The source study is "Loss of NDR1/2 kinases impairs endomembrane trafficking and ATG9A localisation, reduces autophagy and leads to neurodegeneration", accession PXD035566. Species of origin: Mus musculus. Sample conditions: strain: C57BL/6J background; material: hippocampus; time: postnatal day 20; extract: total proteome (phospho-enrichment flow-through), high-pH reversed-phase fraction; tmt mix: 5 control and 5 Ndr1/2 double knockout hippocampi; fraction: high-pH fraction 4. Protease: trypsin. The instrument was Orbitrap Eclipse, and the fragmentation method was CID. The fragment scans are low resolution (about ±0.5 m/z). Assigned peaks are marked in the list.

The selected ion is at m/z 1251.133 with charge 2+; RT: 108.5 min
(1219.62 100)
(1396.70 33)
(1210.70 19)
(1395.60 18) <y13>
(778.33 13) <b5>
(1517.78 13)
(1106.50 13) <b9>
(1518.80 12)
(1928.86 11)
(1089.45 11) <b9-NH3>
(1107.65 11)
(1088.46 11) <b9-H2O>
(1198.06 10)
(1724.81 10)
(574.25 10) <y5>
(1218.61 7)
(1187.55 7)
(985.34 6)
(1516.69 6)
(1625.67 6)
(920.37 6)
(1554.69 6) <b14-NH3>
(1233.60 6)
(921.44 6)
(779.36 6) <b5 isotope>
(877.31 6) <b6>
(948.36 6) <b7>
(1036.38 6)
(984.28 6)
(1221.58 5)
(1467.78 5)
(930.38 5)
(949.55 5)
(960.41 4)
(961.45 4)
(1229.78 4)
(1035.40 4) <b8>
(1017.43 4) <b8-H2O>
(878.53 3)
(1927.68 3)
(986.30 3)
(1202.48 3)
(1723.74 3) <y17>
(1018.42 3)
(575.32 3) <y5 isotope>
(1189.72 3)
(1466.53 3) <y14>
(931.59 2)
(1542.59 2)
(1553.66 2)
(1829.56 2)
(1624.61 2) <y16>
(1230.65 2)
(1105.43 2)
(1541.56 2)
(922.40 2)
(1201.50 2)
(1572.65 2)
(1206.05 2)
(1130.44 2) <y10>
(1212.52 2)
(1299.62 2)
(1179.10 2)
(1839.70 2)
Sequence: [TMT6plex]-AQSFDVASAPPAAEWAVPQSSR, 0.90
Modified residues: a TMT 6/10/11-plex tag on the N-terminus; Elemental formula: C108[13C]4H170N29[15N]O35; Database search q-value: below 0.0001